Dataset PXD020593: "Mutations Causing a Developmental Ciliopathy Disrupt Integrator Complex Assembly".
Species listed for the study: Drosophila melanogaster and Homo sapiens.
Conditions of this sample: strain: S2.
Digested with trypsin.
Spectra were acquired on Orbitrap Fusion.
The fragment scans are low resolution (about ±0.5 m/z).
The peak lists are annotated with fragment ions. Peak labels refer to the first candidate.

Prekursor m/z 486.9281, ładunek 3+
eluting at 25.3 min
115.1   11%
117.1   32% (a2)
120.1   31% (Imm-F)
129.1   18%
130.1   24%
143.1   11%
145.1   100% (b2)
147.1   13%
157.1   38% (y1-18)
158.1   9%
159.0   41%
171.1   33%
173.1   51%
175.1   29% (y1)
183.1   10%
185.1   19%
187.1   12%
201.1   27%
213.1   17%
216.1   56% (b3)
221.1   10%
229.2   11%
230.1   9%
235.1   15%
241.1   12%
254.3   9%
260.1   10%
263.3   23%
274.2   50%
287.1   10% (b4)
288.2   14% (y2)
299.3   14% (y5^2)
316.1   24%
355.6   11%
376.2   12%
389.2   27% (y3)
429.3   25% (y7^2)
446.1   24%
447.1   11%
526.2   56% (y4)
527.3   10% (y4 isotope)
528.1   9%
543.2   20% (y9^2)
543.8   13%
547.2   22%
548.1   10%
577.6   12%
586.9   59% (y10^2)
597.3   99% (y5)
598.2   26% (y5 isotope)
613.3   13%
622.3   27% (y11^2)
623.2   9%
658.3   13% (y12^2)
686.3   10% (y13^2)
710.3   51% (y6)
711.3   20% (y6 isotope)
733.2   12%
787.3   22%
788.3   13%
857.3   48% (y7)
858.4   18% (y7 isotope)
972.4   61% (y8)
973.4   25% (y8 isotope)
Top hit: SGAASLDFLAHTLR (prob. 99%)
Chemical formula: C64H103N19O20 | Theoretical neutral mass: 1457.7627 Da | Mass error: -0.1 ppm | Explained intensity: 58% | Bond coverage: 13 of 13 | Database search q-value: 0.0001